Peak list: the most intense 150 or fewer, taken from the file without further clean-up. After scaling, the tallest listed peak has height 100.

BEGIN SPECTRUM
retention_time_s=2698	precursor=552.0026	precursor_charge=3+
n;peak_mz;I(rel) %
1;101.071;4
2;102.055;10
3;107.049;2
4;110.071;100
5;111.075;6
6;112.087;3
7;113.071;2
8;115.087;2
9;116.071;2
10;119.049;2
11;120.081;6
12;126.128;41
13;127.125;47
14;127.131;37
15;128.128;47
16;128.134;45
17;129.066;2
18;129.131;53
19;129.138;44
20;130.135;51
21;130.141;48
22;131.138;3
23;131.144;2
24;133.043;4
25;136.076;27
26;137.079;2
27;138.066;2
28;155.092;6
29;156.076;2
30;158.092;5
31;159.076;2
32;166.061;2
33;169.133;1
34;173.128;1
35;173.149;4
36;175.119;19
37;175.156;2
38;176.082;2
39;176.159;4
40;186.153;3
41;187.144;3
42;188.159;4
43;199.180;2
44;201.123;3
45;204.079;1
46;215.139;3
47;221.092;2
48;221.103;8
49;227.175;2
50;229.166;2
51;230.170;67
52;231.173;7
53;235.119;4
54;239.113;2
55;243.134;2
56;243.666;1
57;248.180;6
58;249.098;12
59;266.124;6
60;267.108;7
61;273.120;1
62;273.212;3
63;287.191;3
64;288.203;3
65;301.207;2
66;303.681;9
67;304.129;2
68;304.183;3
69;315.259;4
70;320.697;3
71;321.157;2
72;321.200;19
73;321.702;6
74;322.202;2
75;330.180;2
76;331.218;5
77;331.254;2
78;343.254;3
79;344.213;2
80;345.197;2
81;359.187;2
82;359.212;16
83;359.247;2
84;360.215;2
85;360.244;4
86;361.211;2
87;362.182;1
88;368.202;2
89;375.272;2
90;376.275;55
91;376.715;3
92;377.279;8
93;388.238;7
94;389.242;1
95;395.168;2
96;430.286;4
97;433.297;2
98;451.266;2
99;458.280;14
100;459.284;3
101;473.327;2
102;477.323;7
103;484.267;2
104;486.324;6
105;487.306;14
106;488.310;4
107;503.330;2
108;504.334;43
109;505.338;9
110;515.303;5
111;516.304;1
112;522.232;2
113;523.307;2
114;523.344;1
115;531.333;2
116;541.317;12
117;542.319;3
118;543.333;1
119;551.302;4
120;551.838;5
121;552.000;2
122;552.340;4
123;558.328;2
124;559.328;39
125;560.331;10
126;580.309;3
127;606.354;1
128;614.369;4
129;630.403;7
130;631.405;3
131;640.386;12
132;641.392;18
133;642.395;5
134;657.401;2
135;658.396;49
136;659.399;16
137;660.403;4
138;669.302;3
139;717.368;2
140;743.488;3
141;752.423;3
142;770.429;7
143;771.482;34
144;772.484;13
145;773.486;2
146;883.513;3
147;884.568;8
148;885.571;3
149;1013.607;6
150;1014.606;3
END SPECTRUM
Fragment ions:
376.275 y1 +K[TMT6plex]
504.334 y2 +Q
641.392 y3 +H
321.200 y3^2
770.429 y4 +E
883.513 y5 +L
359.212 b1 +[TMT6plex]-E
458.280 b2 +V
559.328 b3 +T
658.396 b4 +V
771.482 b5 +L
884.568 b6 +L
1013.607 b7 +E
359.247 y1-17
486.324 y2-18
487.306 y2-17
752.423 y4-18
376.715 y4-18^2
541.317 b3-18
640.386 b4-18
331.218 a1
430.286 a2
531.333 a3
630.403 a4
743.488 a5
552.000 precursor^3
173.128 int VT-28
199.180 int LL-28
201.123 int VT
215.139 int LE-28
227.175 int LL
239.113 int EH-28
243.134 int LE
249.098 int EH-18
266.124 int HQ
267.108 int EH
395.168 int EHQ
101.071 immonium Q
102.055 immonium E
110.071 immonium H
230.170 intact tag
126.128 reporter ion
127.125 reporter ion
127.131 reporter ion
128.128 reporter ion
128.134 reporter ion
129.131 reporter ion
129.138 reporter ion
130.135 reporter ion
130.141 reporter ion
131.138 reporter ion
131.144 reporter ion
111.075 immonium H isotope
231.173 intact tag isotope
321.702 y3^2 isotope
322.202 y3^2 2nd isotope
360.215 b1 isotope
377.279 y1 isotope
459.284 b2 isotope
488.310 y2-17 isotope
505.338 y2 isotope
542.319 b3-18 isotope
560.331 b3 isotope
631.405 a4 isotope
642.395 y3 isotope
659.399 b4 isotope
660.403 b4 2nd isotope
772.484 b5 isotope
773.486 b5 2nd isotope
885.571 b6 isotope
1014.606 b7 isotope
Leading candidate: [TMT6plex]-EVTVLLEHQK[TMT6plex]
Confidence: confident, 99%
Calculated monoisotopic mass: 1652.9867 Da | Precursor mass error: -0.4 ppm | Cleavages seen: 9 of 9 | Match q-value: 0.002 | Observed mass: 1652.986 Da

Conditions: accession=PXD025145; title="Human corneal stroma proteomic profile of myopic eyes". The sample material stems from Homo sapiens. Conditions of this sample: run type: fraction series; material: corneal stroma tissue (surgical lenticule); clinical group: myopia; tmt channels: low myopia (3 pools) and high myopia (3 pools); fraction: fraction 8. Peptides were generated by digestion with trypsin. MS instrument: Q Exactive | fragmentation: HCD.